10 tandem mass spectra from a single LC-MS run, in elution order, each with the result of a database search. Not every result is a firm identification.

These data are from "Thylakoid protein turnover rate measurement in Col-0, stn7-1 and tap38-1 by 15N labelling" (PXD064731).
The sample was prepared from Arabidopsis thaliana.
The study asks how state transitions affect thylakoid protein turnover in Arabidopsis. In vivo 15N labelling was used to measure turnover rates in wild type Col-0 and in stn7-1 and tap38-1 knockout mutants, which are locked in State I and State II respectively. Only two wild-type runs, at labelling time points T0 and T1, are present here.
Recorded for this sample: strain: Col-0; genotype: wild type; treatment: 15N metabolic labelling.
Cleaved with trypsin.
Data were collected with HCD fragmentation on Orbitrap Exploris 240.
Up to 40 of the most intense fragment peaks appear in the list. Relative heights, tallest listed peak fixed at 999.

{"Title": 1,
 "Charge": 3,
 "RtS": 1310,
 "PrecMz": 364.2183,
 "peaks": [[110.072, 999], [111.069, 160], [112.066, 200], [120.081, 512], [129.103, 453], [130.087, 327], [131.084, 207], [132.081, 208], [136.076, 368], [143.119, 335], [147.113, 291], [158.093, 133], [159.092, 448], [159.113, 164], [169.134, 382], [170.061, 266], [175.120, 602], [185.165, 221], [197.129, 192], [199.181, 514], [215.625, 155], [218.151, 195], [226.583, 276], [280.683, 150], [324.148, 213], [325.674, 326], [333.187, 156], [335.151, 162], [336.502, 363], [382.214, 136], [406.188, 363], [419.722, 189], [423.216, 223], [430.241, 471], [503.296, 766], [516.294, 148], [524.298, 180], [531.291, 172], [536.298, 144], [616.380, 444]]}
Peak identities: 175.120 y1; 333.187 y3; 430.241 y4; 215.625 y4 2+; 531.291 y5; 197.129 b2; 280.683 b5 2+; 158.093 y1-NH3; 325.674 y6-H2O 2+; 382.214 y7-H2O 2+; 169.134 a2; 110.072 immonium H
Matches:
#1 PVILHTPTGR (confidence 98%)
PTMs: none; Monoisotopic mass: 1089.6295 Da; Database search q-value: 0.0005

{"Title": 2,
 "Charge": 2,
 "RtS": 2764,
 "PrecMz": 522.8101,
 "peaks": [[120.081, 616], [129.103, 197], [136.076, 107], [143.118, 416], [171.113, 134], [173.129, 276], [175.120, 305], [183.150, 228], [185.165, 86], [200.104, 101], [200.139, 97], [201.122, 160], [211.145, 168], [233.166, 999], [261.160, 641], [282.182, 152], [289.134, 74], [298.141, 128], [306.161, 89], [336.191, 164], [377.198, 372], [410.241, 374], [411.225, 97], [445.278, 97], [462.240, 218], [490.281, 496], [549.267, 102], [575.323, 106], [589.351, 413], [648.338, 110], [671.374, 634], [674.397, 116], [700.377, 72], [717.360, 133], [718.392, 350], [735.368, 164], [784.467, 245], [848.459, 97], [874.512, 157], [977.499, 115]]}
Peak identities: 445.278 y4; 336.191 y6 2+; 261.160 b2; 671.374 b6; 784.467 b7; 129.103 y1-H2O; 233.166 a2; 298.141 internal-PEA; 411.225 internal-IPEA; 120.081 immonium F
Matches:
#1 FIIPEALNK (confidence 98%)
PTMs: none; Monoisotopic mass: 1043.6015 Da; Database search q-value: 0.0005

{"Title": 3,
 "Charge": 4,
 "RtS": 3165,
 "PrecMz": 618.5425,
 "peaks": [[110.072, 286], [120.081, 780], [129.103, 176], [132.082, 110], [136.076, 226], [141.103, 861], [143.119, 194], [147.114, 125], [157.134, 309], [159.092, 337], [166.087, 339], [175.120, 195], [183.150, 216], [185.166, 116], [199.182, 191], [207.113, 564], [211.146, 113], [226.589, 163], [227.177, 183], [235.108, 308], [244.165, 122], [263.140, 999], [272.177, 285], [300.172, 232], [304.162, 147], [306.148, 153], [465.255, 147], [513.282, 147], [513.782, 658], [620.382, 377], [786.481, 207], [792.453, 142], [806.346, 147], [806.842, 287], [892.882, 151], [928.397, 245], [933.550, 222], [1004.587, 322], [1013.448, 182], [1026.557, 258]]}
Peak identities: none
Matches: not identified

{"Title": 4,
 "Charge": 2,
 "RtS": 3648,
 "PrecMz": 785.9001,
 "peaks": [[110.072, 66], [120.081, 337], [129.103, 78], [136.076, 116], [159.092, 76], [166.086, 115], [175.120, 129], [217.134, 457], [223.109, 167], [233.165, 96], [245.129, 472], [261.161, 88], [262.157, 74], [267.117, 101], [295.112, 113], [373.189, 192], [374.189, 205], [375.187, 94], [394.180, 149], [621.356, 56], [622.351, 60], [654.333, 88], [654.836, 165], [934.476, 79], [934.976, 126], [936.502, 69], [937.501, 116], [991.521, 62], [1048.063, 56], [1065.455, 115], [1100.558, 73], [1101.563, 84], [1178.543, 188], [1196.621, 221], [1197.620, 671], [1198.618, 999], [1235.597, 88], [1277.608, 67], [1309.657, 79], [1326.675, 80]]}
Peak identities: 166.086 y1; 223.109 y2; 1235.597 b13; 120.081 immonium F
Matches:
#1 SKVEDGIFGTSGGIGF (confidence 60%)

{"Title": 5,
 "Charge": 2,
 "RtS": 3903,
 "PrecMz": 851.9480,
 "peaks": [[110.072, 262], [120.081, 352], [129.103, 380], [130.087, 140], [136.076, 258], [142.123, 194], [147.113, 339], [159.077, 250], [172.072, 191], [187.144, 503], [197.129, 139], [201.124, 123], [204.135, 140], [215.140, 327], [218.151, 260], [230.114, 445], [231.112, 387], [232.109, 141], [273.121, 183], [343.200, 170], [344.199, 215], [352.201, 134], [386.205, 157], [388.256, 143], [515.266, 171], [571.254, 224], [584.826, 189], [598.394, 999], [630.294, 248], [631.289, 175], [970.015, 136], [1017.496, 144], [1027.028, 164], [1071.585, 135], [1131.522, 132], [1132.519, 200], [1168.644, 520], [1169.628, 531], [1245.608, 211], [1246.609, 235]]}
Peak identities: 147.113 y1; 218.151 y2; 1246.609 y10; 159.077 b2; 230.114 b3; 343.200 b4; 129.103 y1-H2O; 130.087 y1-NH3; 201.124 y2-NH3
Matches:
#1 TGAIIDEEVRDWVAK isolated at M+1 (confidence 90%)
PTMs: none; Monoisotopic mass: 1700.8733 Da; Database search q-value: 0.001

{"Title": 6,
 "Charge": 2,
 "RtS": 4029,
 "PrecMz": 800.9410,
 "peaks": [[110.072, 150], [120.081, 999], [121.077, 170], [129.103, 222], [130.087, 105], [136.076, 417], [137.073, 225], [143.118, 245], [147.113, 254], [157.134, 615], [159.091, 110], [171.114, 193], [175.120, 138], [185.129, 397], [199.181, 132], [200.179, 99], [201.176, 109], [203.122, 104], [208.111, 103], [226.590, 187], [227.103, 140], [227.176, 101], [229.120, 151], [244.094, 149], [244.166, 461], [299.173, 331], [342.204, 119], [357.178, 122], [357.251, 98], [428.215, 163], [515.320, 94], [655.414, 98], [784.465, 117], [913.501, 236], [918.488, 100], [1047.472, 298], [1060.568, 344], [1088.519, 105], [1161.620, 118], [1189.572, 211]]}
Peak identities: 147.113 y1; 244.166 y2; 357.251 y3; 655.414 y6; 784.465 y7; 913.501 y8; 1060.568 y9; 185.129 b2; 428.215 b4; 129.103 y1-H2O; 130.087 y1-NH3; 157.134 a2; 143.118 internal-GI-CO; 171.114 internal-GI; 229.120 internal-N[+0.9840]L; 244.094 internal-QN[+0.9840]; 299.173 internal-GIQ; 357.178 internal-IQN[+0.9840]; 120.081 immonium F
Matches:
#1 AIQN[+0.9840]LFEEGIQLPK (confidence 65%)
#2 AIQ[+0.9840]NLFEEGIQLPK (confidence 35%)

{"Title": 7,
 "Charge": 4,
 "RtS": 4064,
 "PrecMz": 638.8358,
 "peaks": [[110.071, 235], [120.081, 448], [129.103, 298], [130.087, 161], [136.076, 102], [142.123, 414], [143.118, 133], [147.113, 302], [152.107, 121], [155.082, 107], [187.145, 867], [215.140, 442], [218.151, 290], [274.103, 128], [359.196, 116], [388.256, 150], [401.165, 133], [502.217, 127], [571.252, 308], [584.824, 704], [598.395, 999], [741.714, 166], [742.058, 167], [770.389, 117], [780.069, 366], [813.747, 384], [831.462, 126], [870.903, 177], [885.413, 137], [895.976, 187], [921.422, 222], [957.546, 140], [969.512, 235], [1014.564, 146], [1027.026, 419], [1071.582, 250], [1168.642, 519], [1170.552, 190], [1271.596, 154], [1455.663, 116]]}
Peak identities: 147.113 y1; 218.151 y2; 388.256 y4; 598.395 y6; 957.546 y9; 1014.564 y10; 1071.582 y11; 1168.642 y12; 584.824 y12 2+; 831.462 y16 2+; 895.976 y17 2+; 969.512 y18 2+; 1027.026 y19 2+; 780.069 y22 3+; 813.747 y23 3+; 215.140 b2; 129.103 y1-H2O; 130.087 y1-NH3; 187.145 a2; 155.082 internal-PG; 274.103 internal-TN[+0.9840]G; 401.165 internal-N[+0.9840]GLD; 571.252 internal-PGGPFD; 110.071 immonium H; 120.081 immonium F
Matches:
#1 ITN[+0.9840]GLDFEDKLHPGGPFDPLGLAK (confidence 75%)
#2 ITNGLDFEDKLHPGGPFDPLGLAK isolated at M+1 (confidence 20%)

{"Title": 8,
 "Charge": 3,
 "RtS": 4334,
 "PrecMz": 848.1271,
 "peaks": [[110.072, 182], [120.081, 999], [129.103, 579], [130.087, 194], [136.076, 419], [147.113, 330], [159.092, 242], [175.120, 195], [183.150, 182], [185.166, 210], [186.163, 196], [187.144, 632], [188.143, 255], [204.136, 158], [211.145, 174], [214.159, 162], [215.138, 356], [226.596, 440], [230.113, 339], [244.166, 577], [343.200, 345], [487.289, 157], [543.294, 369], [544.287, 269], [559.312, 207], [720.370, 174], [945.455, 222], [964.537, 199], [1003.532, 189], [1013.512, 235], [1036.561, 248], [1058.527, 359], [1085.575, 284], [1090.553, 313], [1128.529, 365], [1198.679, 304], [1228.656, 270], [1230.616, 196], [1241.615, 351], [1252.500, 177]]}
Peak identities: 147.113 y1; 244.166 y2; 945.455 y8; 1058.527 y9; 1230.616 y11; 1085.575 b10; 543.294 b10 2+; 1198.679 b11; 129.103 y1-H2O; 130.087 y1-NH3; 720.370 y13-NH3 2+; 175.120 b3-H2O 2+
Matches:
#1 LRPTISTMNALITALC[+57.0215]EGNQLPK isolated at M+1 (confidence 90%)
PTMs: carbamidomethylation on C16; Monoisotopic mass: 2540.3455 Da; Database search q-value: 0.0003

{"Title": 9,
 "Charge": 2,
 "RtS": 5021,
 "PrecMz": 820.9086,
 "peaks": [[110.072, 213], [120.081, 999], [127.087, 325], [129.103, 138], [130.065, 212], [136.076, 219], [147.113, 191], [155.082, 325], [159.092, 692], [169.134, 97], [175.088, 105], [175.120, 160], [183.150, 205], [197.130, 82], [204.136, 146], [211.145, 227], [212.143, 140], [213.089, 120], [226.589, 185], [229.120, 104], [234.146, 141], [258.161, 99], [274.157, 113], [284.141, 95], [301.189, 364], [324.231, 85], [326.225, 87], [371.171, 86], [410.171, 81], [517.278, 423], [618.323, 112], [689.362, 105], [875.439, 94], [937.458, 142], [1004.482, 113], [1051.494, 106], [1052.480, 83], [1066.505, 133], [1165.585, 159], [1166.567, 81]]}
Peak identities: 175.120 y1; 937.458 y8; 1066.505 y9; 1165.585 y10; 229.120 b2; 120.081 immonium F
Matches:
#1 IDFVVEGFMDALQR isolated at M+1 (confidence 80%)

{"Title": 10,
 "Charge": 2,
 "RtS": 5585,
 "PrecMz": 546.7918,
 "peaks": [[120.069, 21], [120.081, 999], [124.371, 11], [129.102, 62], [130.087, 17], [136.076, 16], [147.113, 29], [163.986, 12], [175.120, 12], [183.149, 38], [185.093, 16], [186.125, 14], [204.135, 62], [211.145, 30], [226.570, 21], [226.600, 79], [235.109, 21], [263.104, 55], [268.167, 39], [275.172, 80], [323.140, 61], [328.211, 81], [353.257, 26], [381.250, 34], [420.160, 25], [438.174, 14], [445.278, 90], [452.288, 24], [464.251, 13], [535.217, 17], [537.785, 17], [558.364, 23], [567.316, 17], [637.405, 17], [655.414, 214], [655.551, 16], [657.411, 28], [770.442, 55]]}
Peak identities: 147.113 y1; 204.135 y2; 275.172 y3; 445.278 y5; 558.364 y6; 655.414 y7; 328.211 y7 2+; 770.442 y8; 323.140 b2; 535.217 b4; 129.102 y1-H2O; 130.087 y1-NH3; 186.125 y2-H2O; 420.160 b3-H2O; 537.785 parent-H2O 2+; 183.149 internal-PL-CO; 211.145 internal-PL; 235.109 internal-FD-CO; 263.104 internal-FD; 268.167 internal-PLG; 381.250 internal-PLGL; 452.288 internal-PLGLA; 120.081 immonium F
Matches:
#1 [+27.9949]-FFDPLGLAGK (confidence 85%)
PTMs: formylation on the N-terminus; Monoisotopic mass: 1091.5651 Da; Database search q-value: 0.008